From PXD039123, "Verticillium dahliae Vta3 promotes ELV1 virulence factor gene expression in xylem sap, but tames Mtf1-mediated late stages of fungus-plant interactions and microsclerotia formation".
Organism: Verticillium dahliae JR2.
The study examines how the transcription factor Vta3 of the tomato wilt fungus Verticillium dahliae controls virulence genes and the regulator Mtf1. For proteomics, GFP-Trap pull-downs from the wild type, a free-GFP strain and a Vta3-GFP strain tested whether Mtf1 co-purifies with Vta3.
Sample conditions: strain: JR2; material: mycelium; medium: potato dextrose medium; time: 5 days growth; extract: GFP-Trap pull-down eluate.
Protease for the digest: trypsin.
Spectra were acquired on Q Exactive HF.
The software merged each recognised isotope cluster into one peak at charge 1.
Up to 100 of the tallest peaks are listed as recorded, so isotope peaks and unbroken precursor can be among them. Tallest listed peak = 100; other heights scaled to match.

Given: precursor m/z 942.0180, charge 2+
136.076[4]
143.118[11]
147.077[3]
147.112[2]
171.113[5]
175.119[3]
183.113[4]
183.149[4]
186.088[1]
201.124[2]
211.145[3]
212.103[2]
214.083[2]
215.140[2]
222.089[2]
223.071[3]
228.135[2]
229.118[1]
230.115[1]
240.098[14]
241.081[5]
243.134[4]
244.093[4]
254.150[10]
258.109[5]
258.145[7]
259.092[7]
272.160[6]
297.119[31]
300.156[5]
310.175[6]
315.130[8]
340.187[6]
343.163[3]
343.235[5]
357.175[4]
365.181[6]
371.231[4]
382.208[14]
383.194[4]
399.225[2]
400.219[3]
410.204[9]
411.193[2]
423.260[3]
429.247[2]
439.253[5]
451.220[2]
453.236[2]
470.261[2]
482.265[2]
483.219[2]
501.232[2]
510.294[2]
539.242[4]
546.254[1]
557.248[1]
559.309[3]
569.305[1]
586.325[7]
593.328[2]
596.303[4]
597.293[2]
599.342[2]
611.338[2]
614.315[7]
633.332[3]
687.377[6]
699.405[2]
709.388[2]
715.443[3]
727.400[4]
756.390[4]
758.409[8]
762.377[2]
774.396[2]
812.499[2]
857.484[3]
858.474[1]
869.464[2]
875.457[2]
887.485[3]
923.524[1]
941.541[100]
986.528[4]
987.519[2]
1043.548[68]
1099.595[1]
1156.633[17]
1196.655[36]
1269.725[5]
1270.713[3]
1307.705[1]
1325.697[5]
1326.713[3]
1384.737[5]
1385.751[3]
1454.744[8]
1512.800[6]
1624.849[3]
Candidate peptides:
  ISAVQDIIPALEASTQAR | 99%
Mods: none; Formula: C81H139N23O28; Theoretical neutral mass: 1882.0160 Da; Mass error: +2.9 ppm; Share of listed intensity explained: 31%; Cleavages seen: 11 of 17; Measured neutral mass: 1882.021 Da; Residues the ladder does not order: I1-S2, P9-A10, A13-A17
Peaks accounted for: y10 (1043.548); y11 (1156.633); b3-H2O (254.150); b6 (614.315); int(SAV) (258.145); y14 (1512.800); b3 (272.160); y13 (1384.737); int(DIIP) (439.253); y12 (1269.725); a4 (343.235); b7 (727.400); int(QDI) (357.175); b2-H2O (183.113); b6-H2O (596.303); b4 (371.231); y6 (633.332); int(VQD) (343.163); y13 iso1 (1385.751); y1 (175.119); b7-H2O (709.388); b5-NH3 (482.265); b2 (201.124); int(QDII) (470.261); y7 (762.377); a7 (699.405); b6-NH3 (597.293); y8 (875.457)